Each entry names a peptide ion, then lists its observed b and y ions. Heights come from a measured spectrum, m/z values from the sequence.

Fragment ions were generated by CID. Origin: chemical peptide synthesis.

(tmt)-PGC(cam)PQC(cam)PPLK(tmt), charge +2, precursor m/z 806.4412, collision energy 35
376.276: 21 (y1); 384.244: 7 (b2); 489.360: 3 (y2); 534.807: 1 (y7^2); 544.275: 38 (b3)
586.413: 13 (y3); 641.328: 1 (b4); 683.465: 100 (y4); 769.386: 23 (b5); 843.496: 18 (y5)
929.417: 52 (b6); 971.555: 2 (y6); 1026.470: 4 (b7); 1068.607: 62 (y7); 1228.638: 5 (y8)
1236.607: 17 (b9); 1285.659: 3 (y9)

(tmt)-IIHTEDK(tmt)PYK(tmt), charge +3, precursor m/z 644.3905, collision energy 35
343.254: 11 (b1); 376.276: 6 (y1); 456.338: 11 (b2); 469.761: 1 (b6^2); 497.328: 100 (y4^2)
539.339: 2 (y2); 554.842: 12 (y5^2); 593.397: 7 (b3); 619.363: 5 (y6^2); 636.392: 19 (y3)
669.887: 10 (y7^2); 694.445: 2 (b4); 738.417: 24 (y8^2); 778.448: 4 (b9^2); 794.959: 31 (y9^2)
823.488: 5 (b5); 938.514: 39 (b6); 993.650: 4 (y4)

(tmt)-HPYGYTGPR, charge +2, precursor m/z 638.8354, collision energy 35
329.193: 1 (y3); 367.229: 36 (b1); 551.780: 1 (b8^2); 593.304: 2 (y5); 627.345: 1 (b3)
650.326: 2 (y6); 684.367: 2 (b4); 813.389: 3 (y7); 847.430: 3 (b5); 910.442: 100 (y8)
948.478: 2 (b6); 1005.499: 3 (b7); 1102.552: 1 (b8)

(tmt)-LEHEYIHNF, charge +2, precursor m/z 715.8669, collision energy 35
280.129: 2 (y2); 343.254: 2 (b1); 369.703: 3 (b4^2); 417.188: 12 (y3); 451.234: 6 (b5^2)
472.297: 3 (b2); 480.222: 2 (y7^2); 507.777: 4 (b6^2); 530.272: 4 (y4); 544.743: 2 (y8^2)
576.306: 33 (b7^2); 609.356: 5 (b3); 633.327: 100 (b8^2); 693.336: 21 (y5); 738.398: 9 (b4)
822.378: 6 (y6); 901.462: 15 (b5); 959.437: 7 (y7); 1014.546: 40 (b6); 1088.480: 2 (y8)
1151.605: 3 (b7)

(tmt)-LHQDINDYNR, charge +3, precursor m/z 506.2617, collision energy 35
175.119: 2 (y1); 226.616: 4 (y3^2); 240.660: 3 (b2^2); 289.162: 3 (y2); 304.690: 16 (b3^2)
343.254: 4 (b1); 362.203: 100 (b4^2); 397.693: 2 (y6^2); 418.745: 31 (b5^2); 452.225: 22 (y3)
475.766: 16 (b6^2); 480.313: 36 (b2); 519.236: 4 (y8^2); 533.280: 25 (b7^2); 567.252: 11 (y4)
608.372: 2 (b3); 614.812: 1 (b8^2); 671.833: 1 (b9^2); 681.295: 42 (y5); 723.399: 5 (b4)
794.379: 12 (y6); 909.406: 8 (y7)

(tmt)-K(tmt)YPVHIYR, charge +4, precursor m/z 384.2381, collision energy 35
175.119: 3 (y1); 226.137: 2 (y3^2); 229.803: 1 (y5^3); 294.666: 39 (y4^2); 338.182: 23 (y2)
344.200: 1 (y5^2); 361.895: 27 (b5^3); 375.749: 54 (b2^2); 399.590: 2 (b6^3); 424.276: 6 (b3^2)
451.266: 47 (y3); 453.944: 1 (b7^3); 473.810: 100 (b4^2); 474.259: 65 (y7^2); 542.339: 17 (b5^2)
588.325: 16 (y4)

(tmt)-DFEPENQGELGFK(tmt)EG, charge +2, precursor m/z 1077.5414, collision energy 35
345.197: 21 (b1); 492.266: 21 (b2); 562.340: 16 (y3); 621.308: 93 (b3); 709.408: 10 (y4)
718.361: 4 (b4); 766.430: 38 (y5); 767.391: 15 (y12^2); 847.404: 24 (b5); 879.514: 40 (y6)
961.446: 26 (b6); 975.504: 40 (b13^2); 1008.556: 8 (y7); 1040.025: 54 (b14^2); 1065.578: 17 (y8)
1089.505: 15 (b7); 1146.526: 6 (b8); 1193.636: 11 (y9); 1275.569: 27 (b9); 1307.679: 26 (y10)
1388.653: 17 (b10); 1436.722: 4 (y11); 1445.675: 8 (b11); 1533.775: 100 (y12); 1592.743: 8 (b12)
1662.817: 7 (y13); 1809.886: 12 (y14)

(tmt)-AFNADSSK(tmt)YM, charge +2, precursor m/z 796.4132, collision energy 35
301.207: 11 (b1); 313.122: 4 (y2); 448.276: 7 (b2); 562.319: 11 (b3); 633.356: 7 (b4)
640.356: 100 (b8^2); 670.380: 7 (y3); 721.888: 56 (b9^2); 748.383: 59 (b5); 757.412: 7 (y4)
835.415: 4 (b6); 844.444: 48 (y5); 922.447: 4 (b7); 959.471: 11 (y6); 1030.508: 11 (y7)
1144.551: 11 (y8); 1279.705: 7 (b8); 1291.619: 11 (y9)

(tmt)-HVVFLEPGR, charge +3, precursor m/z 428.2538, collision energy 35
165.100: 2 (y3^2); 175.119: 2 (y1); 232.140: 3 (y2); 233.652: 21 (b2^2); 283.187: 84 (b3^2)
286.164: 7 (y5^2); 329.193: 84 (y3); 356.721: 100 (b4^2); 359.698: 59 (y6^2); 367.229: 22 (b1)
409.232: 7 (y7^2); 413.263: 45 (b5^2); 458.236: 75 (y4); 458.766: 17 (y8^2); 466.298: 59 (b2)
477.784: 55 (b6^2); 565.366: 74 (b3); 571.320: 56 (y5); 712.434: 24 (b4); 718.388: 98 (y6)
817.457: 3 (y7); 825.518: 3 (b5); 954.561: 1 (b6)

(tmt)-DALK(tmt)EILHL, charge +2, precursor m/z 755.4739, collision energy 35
269.161: 8 (y2); 345.197: 9 (b1); 382.245: 4 (y3); 416.234: 3 (b2); 443.792: 2 (b4^2)
495.329: 2 (y4); 508.313: 25 (b5^2); 529.318: 3 (b3); 564.855: 40 (b6^2); 583.379: 5 (y8^2)
621.397: 88 (b7^2); 624.372: 6 (y5); 689.927: 100 (b8^2); 886.576: 5 (b4); 981.629: 4 (y6)
1015.619: 10 (b5); 1094.714: 3 (y7); 1128.703: 15 (b6); 1165.751: 8 (y8); 1241.787: 26 (b7)

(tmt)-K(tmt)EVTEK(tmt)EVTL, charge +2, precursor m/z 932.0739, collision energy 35
587.428: 11 (b1); 701.947: 22 (b6^2); 716.471: 14 (b2); 766.469: 89 (b7^2); 816.003: 100 (b8^2)
818.518: 18 (y5); 866.527: 47 (b9^2); 916.587: 5 (b4); 947.561: 3 (y6); 1045.629: 18 (b5)
1048.609: 9 (y7); 1147.677: 9 (y8); 1276.720: 11 (y9)

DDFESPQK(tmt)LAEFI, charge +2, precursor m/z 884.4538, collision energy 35
279.170: 3 (y2); 408.213: 3 (y3); 479.250: 2 (y4); 507.172: 1 (b4); 587.855: 4 (y8^2)
588.790: 5 (b8^2); 592.334: 2 (y5); 594.204: 3 (b5); 631.371: 3 (y9^2); 645.332: 6 (b9^2)
680.851: 18 (b10^2); 691.257: 3 (b6); 695.893: 5 (y10^2); 745.372: 50 (b11^2); 769.427: 2 (y11^2)
819.316: 100 (b7); 826.940: 3 (y12^2); 949.592: 3 (y6); 1174.703: 9 (y8); 1176.573: 3 (b8)
1261.735: 3 (y9); 1289.657: 8 (b9); 1360.695: 8 (b10); 1489.737: 4 (b11)

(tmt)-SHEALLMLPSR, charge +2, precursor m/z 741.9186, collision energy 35
302.168: 1 (y5^2); 317.202: 21 (b1); 358.710: 3 (y6^2); 359.204: 25 (y3); 384.216: 32 (b5^2)
440.758: 35 (b6^2); 450.770: 2 (y8^2); 454.261: 29 (b2); 472.288: 23 (y4); 506.278: 10 (b7^2)
515.292: 5 (y9^2); 562.820: 6 (b8^2); 583.304: 53 (b3); 583.821: 21 (y10^2); 603.328: 33 (y5)
611.347: 4 (b9^2); 654.341: 41 (b4); 716.412: 45 (y6); 767.425: 49 (b5); 829.496: 32 (y7)
880.509: 51 (b6); 900.534: 100 (y8); 1011.549: 64 (b7); 1029.576: 40 (y9); 1124.634: 51 (b8)
1166.635: 40 (y10); 1308.718: 8 (b10)

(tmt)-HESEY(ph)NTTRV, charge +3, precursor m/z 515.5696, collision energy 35
184.118: 2 (b1^2); 248.639: 30 (b2^2); 274.187: 10 (y2); 292.156: 18 (b3^2); 295.666: 3 (y5^2)
356.677: 29 (b4^2); 367.229: 24 (b1); 375.235: 20 (y3); 417.181: 4 (y6^2); 476.283: 100 (y4)
478.192: 80 (b5^2); 481.703: 35 (y7^2); 496.272: 49 (b2); 525.219: 4 (y8^2); 535.213: 17 (b6^2)
583.304: 24 (b3); 585.737: 6 (b7^2); 590.326: 38 (y5); 636.261: 6 (b8^2); 712.346: 10 (b4)
714.311: 8 (b9^2); 833.355: 19 (y6); 955.376: 2 (b5); 962.398: 4 (y7)